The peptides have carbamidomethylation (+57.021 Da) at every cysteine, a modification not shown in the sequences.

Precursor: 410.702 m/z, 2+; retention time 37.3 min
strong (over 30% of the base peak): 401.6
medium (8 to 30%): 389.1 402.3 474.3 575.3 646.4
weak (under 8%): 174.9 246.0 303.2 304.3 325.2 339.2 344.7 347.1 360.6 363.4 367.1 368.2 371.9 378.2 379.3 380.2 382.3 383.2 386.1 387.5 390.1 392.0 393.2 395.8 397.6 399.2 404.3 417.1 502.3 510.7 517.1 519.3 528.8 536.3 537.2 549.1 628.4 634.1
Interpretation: [Carbamyl]-MATGLER
Match probability: 0.90
Also possible: -
Elemental formula: C32H57N11O12S
Calculated mass: 819.3909 Da
Matched intensity: 62%
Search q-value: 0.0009
Source protein: Heterogeneous nuclear ribonucleoprotein M (Hnrnpm, Q9D0E1)
Protein's organism: Mus musculus
Order not fixed by the main ion series: L5-R7
What each peak is: 417.1 = y3 | 474.3 = y4 | 575.3 = y5 | 646.4 = y6 | 246.0 = b2 | 347.1 = b3 | 399.2 = y3-H2O | 386.1 = b4-H2O | 401.6 = parent-H2O(2+)

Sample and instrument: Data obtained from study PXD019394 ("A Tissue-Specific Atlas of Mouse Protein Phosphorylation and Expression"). Sample species: Mus musculus. Conditions of this sample: run type: fraction series; material: testis; extract: phosphopeptides, SCX-IMAC enrichment; fraction: 3. Proteolytic enzyme: trypsin. Precursors were fragmented using CID; instrument: LTQ Orbitrap. Fragment m/z values are accurate only to about 0.5.